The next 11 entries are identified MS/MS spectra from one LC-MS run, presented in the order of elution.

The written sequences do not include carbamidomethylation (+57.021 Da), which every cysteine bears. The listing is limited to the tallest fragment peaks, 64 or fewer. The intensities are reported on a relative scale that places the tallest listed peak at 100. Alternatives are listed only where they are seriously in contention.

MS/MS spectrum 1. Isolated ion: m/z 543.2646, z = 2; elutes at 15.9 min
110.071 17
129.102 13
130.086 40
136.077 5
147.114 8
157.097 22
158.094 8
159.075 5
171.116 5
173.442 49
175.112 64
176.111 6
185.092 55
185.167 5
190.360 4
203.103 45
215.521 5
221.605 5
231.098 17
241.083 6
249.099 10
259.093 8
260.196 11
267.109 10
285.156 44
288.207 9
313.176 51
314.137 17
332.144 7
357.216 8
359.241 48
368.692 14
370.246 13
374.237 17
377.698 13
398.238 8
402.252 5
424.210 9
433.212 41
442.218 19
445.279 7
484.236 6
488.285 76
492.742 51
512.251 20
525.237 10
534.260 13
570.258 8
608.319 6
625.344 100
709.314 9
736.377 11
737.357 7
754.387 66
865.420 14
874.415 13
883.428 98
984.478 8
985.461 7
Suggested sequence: TTEEHEALR (99%)
Mods: none
Error: -0.2 ppm
Intensity explained: 66%
Identified fragments:
y5 625.344
y7 883.428
y4 488.285
y6 754.387
b2-H2O 185.092
y8^2+ 492.742
y5^2+ 313.176
y3 359.241
b2 203.103
y7-H2O^2+ 433.212
y7^2+ 442.218
b3-H2O 314.137
immonium H 110.071
int. TE 231.098
y7-H2O 865.420
y6-H2O^2+ 368.692
y6^2+ 377.698
prec-H2O^2+ 534.260
y6-H2O 736.377
int. EH-H2O 249.099
int. EH 267.109
y2 288.207
y8 984.478
int. EE 259.093
y1-NH3 158.094
b3 332.144
y6-NH3 737.357
int. EE-H2O 241.083
y5-NH3 608.319

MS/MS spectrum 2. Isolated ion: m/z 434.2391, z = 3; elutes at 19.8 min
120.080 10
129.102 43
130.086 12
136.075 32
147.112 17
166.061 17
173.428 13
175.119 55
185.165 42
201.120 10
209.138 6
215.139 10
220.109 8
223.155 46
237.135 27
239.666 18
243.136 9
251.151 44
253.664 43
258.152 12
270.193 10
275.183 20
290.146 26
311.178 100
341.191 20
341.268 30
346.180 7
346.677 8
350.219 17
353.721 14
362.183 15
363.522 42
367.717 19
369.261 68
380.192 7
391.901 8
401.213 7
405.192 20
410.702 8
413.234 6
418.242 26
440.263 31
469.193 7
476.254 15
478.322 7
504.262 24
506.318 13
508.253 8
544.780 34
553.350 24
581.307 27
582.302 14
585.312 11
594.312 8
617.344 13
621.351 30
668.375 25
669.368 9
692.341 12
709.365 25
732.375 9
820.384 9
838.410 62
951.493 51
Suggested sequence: IVHLEQYKDR (99%)
Mods: none
Error: +1.5 ppm
Intensity explained: 38%
Identified fragments:
y6 838.410
y1 175.119
y7 951.493
y8^3+ 363.522
a2 185.165
y8^2+ 544.780
immonium Y 136.075
y4 581.307
y2 290.146
y3 418.242
y5 709.365
b3 350.219
y7^2+ 476.254
int. HLE-H2O 362.183
y5-NH3 692.341
y9-H2O^2+ 585.312
y5-NH3^2+ 346.677
y9^2+ 594.312
int. HLEQ 508.253
y6-H2O^2+ 410.702
y5-H2O^2+ 346.180
y3-NH3 401.213
int. HLE 380.192
Looks chimeric with: RLVHDLVM(+15.99)M(+15.99)R/3 at m/z 434.57, with b2 270.193, b3 369.261, y3 469.193, b4 506.318, b5 621.351

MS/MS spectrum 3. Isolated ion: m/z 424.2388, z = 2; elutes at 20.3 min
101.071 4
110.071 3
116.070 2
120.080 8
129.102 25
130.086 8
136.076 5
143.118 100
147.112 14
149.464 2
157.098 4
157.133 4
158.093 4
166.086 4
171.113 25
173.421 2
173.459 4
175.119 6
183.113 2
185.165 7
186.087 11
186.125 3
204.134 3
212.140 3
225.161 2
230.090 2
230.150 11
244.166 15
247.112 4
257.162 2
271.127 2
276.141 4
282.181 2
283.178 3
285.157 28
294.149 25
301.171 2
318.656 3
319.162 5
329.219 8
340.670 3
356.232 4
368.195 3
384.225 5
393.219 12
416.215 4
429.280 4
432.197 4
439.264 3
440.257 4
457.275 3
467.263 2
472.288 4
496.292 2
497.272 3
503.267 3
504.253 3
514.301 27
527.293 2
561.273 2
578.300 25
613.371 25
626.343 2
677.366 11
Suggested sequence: GIVGQVM(+15.99)K (98%)
Mods: oxidation on M7
Error: -0.3 ppm
Intensity explained: 72%
Identified fragments:
a2 143.118
int. VGQ 285.157
y5-CH4SO 514.301
y5 578.300
y6-CH4SO 613.371
y1-H2O 129.102
y2 294.149
b2 171.113
y1 147.112
y3 393.219
int. GQ 186.087
y2-CH4SO 230.150
y6 677.366
y3-CH4SO 329.219
y1-NH3 130.086
int. VGQV 384.225
int. VM(+15.99) 247.112
immonium Q 101.071
int. VG 157.098
int. GQ-CO 158.093
y4-NH3 504.253
y4-H2O 503.267
y4-CH4SO 457.275
y5-NH3 561.273

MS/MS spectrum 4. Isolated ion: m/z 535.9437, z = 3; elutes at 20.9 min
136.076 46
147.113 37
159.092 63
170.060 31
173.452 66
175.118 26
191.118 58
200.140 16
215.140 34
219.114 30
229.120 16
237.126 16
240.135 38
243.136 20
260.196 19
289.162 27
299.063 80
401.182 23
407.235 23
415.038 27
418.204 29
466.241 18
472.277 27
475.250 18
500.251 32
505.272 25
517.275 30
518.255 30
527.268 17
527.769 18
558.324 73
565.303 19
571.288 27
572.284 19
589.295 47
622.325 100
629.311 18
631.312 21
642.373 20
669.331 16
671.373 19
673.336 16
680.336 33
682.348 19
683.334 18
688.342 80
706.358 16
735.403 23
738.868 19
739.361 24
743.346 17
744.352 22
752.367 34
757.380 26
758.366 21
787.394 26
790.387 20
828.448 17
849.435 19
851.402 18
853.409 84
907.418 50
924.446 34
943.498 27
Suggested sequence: IEKEQENISQM(+15.99)LK (99%)
Mods: oxidation on M11
Error: +0.8 ppm
Intensity explained: 29%
Identified fragments:
y5 622.325
b7-H2O 853.409
y5-CH4SO 558.324
y1 147.113
a2 215.140
y4-NH3 518.255
b6 757.380
b6-H2O 739.361
y6 735.403
y3 407.235
b2 243.136
y11^2+ 682.348
y7 849.435
y2 260.196
b9-H2O^2+ isotope 527.769
b9-H2O^2+ 527.268
y11-H2O^2+ 673.336

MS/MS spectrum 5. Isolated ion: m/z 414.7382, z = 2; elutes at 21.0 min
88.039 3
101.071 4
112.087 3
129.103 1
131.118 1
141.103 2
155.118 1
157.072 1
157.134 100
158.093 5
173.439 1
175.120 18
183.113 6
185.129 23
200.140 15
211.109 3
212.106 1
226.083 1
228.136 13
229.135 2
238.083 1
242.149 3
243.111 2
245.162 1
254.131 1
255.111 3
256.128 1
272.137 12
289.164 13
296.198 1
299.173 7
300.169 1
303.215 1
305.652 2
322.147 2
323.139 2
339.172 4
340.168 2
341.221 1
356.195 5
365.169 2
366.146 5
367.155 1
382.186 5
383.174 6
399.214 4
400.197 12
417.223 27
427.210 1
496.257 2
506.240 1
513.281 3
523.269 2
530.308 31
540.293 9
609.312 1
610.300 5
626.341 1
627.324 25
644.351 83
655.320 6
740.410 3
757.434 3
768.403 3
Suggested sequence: ALNLQNR (98%)
Mods: none
Error: +0.6 ppm
Intensity explained: 81%
Identified fragments:
a2 157.134
y5 644.351
y4 530.308
y3 417.223
y5-NH3 627.324
b2 185.129
y1 175.120
int. LN-CO 200.140
y2 289.164
int. LN 228.136
y2-NH3 272.137
y3-NH3 400.197
b3 299.173
int. NLQ 356.195
y1-NH3 158.093
immonium Q 101.071
y3-H2O 399.214
y4-NH3 513.281
immonium R-NH3 112.087
y6-NH3 740.410
y6 757.434
int. LQ 242.149
int. QN 243.111
int. LNL 341.221

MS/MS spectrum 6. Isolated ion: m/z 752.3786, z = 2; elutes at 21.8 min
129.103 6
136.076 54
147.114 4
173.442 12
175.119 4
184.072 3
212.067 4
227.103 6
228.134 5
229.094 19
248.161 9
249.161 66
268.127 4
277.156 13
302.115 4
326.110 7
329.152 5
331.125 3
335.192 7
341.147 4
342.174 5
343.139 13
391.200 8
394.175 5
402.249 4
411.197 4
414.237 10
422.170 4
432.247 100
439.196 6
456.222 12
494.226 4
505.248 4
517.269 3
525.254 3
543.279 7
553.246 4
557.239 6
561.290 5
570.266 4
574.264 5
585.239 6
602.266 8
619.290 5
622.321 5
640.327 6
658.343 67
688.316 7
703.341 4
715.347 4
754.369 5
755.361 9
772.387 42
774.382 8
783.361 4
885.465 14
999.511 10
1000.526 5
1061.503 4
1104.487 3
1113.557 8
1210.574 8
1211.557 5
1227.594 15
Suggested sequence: YINNNINPEPSTK (99%)
Mods: none
Error: +4.1 ppm
Intensity explained: 78%
Identified fragments:
y4 432.247
y6 658.343
a2 249.161
immonium Y 136.076
y7 772.387
int. NN 229.094
y11 1227.594
y8 885.465
b2 277.156
int. NNN 343.139
int. INNN 456.222
y4-H2O 414.237
y9 999.511
y7-NH3 755.361
y2 248.161
b3 391.200
y10 1113.557
b5-NH3 602.266
y11-NH3 1210.574
y5-H2O 543.279
y3 335.192
y6-H2O 640.327
int. PE 227.103
y1-H2O 129.103
int. IN 228.134
b5 619.290
y7-H2O 754.369
y5 561.290
y1 147.114
int. NPE 341.147
b4 505.248
b6-NH3 715.347

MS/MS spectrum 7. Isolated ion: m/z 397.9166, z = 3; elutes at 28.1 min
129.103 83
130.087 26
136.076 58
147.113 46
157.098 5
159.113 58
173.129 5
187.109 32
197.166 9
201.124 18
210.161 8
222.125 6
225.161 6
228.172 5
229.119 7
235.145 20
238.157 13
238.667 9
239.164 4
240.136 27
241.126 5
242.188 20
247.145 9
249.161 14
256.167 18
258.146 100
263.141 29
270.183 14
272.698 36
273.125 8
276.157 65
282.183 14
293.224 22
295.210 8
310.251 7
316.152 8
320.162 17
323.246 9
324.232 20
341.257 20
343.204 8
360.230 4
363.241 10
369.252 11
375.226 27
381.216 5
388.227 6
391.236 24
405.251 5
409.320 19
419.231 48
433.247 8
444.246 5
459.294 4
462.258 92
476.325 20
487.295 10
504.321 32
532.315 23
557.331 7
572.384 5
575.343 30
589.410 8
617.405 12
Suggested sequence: IKVYILSVEK (99%)
Mods: none
Error: +0.4 ppm
Intensity explained: 69%
Identified fragments:
y2-H2O 258.146
y4 462.258
y1-H2O 129.103
y2 276.157
immonium Y 136.076
int. SV-CO 159.113
y1 147.113
int. SV 187.109
b4 504.321
y5 575.343
int. VY 263.141
y3 375.226
y1-NH3 130.087
int. KVY 391.236
a4 476.325
int. VY-CO 235.145
b2 242.188
b3 341.257
b3-NH3 324.232
int. LS 201.124
b5 617.405
b4-NH3 487.295
b3-H2O 323.246
a5 589.410
int. SVE 316.152
int. VE 229.119
y5-H2O 557.331
b2-NH3 225.161
y4-H2O 444.246
int. LS-CO 173.129
int. KV 228.172

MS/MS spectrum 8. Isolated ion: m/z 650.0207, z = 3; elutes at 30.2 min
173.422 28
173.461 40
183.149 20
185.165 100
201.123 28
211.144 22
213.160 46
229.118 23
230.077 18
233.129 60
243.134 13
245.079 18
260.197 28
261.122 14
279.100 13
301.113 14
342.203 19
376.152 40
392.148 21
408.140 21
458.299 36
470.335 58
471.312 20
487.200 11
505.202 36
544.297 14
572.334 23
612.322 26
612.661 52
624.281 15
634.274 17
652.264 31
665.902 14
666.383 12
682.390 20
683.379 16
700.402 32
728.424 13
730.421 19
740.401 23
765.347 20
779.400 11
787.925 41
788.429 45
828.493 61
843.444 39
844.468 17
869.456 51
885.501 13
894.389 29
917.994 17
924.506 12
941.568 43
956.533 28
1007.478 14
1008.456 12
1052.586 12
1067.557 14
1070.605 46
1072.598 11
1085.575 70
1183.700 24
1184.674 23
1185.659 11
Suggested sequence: IPYDEFLEIKQNPTIK (99%)
Mods: none
Error: +2.5 ppm
Intensity explained: 46%
Identified fragments:
y7 828.493
y15^3+ isotope 612.661
y14^2+ 869.456
y9 1070.605
y13^2+ isotope 788.429
y8 941.568
y13^2+ 787.925
int. PYD 376.152
y4 458.299
y6 700.402
int. PYDEF 652.264
y2 260.197
y15^3+ 612.322
y10 1183.700
y5 572.334
b2 211.144
int. DEF 392.148
int. YDE 408.140
b6 765.347
a2 183.149
y6-H2O 682.390
y12^2+ 730.421
y15^2+ 917.994
y6-NH3 683.379
b8 1007.478
y11^2+ 665.902
y13-NH3^2+ 779.400

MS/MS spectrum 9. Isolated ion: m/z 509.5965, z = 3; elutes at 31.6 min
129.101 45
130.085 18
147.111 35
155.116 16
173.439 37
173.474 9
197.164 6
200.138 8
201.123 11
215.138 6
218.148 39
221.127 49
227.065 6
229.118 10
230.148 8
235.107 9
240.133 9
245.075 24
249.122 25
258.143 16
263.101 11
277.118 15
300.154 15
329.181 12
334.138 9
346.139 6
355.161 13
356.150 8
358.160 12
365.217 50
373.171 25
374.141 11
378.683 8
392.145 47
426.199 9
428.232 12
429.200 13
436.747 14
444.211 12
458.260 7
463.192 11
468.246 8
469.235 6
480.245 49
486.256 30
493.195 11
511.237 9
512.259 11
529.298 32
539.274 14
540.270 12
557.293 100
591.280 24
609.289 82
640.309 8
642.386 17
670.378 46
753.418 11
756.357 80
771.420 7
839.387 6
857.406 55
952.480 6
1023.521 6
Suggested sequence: KEDLALTFEDFAK (99%)
Mods: none
Error: +0.8 ppm
Intensity explained: 87%
Identified fragments:
b5 557.293
y5 609.289
y6 756.357
y7 857.406
y3 365.217
int. TF-CO 221.127
y4 480.245
int. FED 392.145
b6 670.378
y1-H2O 129.101
y2 218.148
y1 147.111
a5 529.298
b4 486.256
int. TF 249.122
b3 373.171
int. ED 245.075
y5-H2O 591.280
y1-NH3 130.085
a6 642.386
b2 258.143
int. FE 277.118
int. DLA 300.154
b5-H2O 539.274
y7^2+ 429.200
b3-H2O 355.161
int. EDL 358.160
b5-NH3 540.270
y9-H2O^2+ 512.259
int. DF 263.101
int. TFED 493.195
y2-NH3 201.123
b7-H2O 753.418
int. DL 229.118
b2-H2O 240.133
int. DF-CO 235.107
int. DFA 334.138
b4-H2O 468.246
y6^2+ 378.683
a2 230.148
b3-NH3 356.150
y2-H2O 200.138
b7 771.420
a4 458.260
b4-NH3 469.235
int. ED-H2O 227.065
int. LT 215.138
y8-H2O 952.480
y9-H2O 1023.521
y7-H2O 839.387

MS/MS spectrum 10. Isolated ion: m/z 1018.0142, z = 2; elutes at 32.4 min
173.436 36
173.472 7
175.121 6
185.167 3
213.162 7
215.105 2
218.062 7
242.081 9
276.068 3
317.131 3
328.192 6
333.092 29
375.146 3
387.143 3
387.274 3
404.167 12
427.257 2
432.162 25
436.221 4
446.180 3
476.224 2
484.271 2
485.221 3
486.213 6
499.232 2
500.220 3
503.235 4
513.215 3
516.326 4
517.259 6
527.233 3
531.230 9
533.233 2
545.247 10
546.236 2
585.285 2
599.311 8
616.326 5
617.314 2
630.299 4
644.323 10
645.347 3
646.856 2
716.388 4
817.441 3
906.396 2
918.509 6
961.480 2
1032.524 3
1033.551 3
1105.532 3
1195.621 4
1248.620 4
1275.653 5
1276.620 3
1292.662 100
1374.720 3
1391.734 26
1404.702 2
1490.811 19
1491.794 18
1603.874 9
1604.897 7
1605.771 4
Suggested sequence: GCDVIVVPYNTTAEEVLR (99%)
Mods: only the fixed ones
Error: +2.3 ppm
Intensity explained: 63%
Identified fragments:
y11 1292.662
b3 333.092
y12 1391.734
b4 432.162
y13 1490.811
a4 404.167
b5 545.247
b6 644.323
y14 1603.874
b2 218.062
int. VI 213.162
y8 918.509
int. DVI 328.192
y1 175.121
y11-NH3 1275.653
y10 1195.621
y4 516.326
y6 716.388
y5 645.347
y9 1032.524
y3 387.274
int. CD 276.068
int. VI-CO 185.167
y7 817.441
y12-NH3 1374.720
b5-H2O 527.233
int. DVIV 427.257
int. DV 215.105

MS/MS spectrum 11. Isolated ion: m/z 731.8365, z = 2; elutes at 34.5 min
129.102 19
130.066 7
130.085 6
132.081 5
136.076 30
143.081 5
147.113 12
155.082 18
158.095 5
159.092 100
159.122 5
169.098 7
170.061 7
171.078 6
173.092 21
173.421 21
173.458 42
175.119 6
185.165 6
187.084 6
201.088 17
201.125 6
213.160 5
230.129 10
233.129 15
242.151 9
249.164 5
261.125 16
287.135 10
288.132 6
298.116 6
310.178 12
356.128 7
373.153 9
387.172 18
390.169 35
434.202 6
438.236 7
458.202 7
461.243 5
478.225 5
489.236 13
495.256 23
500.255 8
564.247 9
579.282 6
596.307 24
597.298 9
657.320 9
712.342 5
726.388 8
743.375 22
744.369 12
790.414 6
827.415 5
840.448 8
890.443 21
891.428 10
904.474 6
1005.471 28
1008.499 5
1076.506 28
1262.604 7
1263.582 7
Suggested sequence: AEWADFFTGQYK (99%)
Mods: none
Error: +1.3 ppm
Intensity explained: 52%
Identified fragments:
immonium W 159.092
immonium Y 136.076
y9 1076.506
y8 1005.471
y5 596.307
y4 495.256
y6 743.375
a2 173.092
y7 890.443
y1-H2O 129.102
b3 387.172
b2 201.088
y1 147.113
y2 310.178
int. TGQ 287.135
int. WAD 373.153
y3 438.236
b4 458.202
y1-NH3 130.085
y5-NH3 579.282
int. FTGQ 434.202
y4-NH3 478.225

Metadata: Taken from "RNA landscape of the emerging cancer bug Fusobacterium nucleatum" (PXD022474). The sample under study is from Fusobacterium nucleatum subsp. nucleatum ATCC 23726. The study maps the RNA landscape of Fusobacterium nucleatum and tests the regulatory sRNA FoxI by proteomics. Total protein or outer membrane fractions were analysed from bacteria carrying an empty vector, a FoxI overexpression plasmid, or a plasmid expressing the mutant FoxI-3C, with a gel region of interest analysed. Sample details: strain: ATCC 23726. Protease for the digest: trypsin. Instrument and fragmentation method: Orbitrap Fusion, HCD.